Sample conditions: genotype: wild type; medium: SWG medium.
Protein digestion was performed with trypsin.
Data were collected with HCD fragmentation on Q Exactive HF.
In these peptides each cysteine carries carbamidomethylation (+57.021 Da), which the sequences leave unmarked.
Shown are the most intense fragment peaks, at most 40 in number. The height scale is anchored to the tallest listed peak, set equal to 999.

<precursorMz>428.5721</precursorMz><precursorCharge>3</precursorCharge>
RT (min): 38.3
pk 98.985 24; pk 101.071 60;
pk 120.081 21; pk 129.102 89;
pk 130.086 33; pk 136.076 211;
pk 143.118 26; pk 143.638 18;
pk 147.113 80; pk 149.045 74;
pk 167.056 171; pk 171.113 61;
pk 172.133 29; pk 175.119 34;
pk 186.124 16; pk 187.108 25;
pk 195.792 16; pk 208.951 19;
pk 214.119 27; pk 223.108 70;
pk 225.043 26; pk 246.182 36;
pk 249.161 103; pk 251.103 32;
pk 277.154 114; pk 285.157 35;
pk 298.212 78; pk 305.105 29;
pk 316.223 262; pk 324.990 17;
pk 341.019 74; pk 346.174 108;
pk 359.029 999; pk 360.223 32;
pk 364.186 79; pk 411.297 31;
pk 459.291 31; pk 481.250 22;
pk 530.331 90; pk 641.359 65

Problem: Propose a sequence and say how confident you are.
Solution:
  LYSYVQAVNVK, confident

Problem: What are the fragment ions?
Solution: [(147.113, "y1"), (246.182, "y2"), (360.223, "y3"), (459.291, "y4"), (530.331, "y5"), (277.154, "b2"), (364.186, "b3"), (129.102, "y1-H2O"), (130.086, "y1-NH3"), (641.359, "y6-NH3"), (346.174, "b3-H2O"), (249.161, "a2"), (285.157, "AVN internal"), (101.071, "immonium Q"), (136.076, "immonium Y")]

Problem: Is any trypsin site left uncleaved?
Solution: There are none.

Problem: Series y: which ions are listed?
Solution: y1, y2, y3, y4 and y5.

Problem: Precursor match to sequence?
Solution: theoretical_mz=428.5713; error=+1.8 ppm.